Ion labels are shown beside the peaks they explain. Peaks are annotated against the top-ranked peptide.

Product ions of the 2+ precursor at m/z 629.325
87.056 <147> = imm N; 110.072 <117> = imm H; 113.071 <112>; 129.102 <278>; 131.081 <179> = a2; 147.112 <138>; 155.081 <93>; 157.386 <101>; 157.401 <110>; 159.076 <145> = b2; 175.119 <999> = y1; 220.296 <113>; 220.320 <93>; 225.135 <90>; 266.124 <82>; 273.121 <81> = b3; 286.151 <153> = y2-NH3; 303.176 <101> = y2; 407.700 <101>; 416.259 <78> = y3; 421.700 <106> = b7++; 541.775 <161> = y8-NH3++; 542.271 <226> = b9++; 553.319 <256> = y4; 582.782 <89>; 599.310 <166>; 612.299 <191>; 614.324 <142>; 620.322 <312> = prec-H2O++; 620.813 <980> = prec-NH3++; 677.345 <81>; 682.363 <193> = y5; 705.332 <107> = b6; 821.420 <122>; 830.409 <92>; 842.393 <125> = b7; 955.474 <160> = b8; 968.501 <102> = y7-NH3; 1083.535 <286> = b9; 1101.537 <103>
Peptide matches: {"SANFREHIQR": 0.99}
PTMs: none; Molecular formula: C53H84N20O16; Theoretical neutral mass: 1256.6374 Da; From protein: E3 ubiquitin-protein ligase RNF114 (RNF114, Q9Y508); Position in protein: 188-197; Species: Homo sapiens; Order not shown by the fragments: S1-A2, F4-R5

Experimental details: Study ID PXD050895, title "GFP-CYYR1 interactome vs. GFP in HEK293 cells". Organism: Homo sapiens. Sample conditions: strain: HEK293; material: cell lysate; extract: GFP-Trap affinity pull-down. Digestion was done with trypsin. Fragmentation by HCD; spectra measured on Q Exactive HF-X.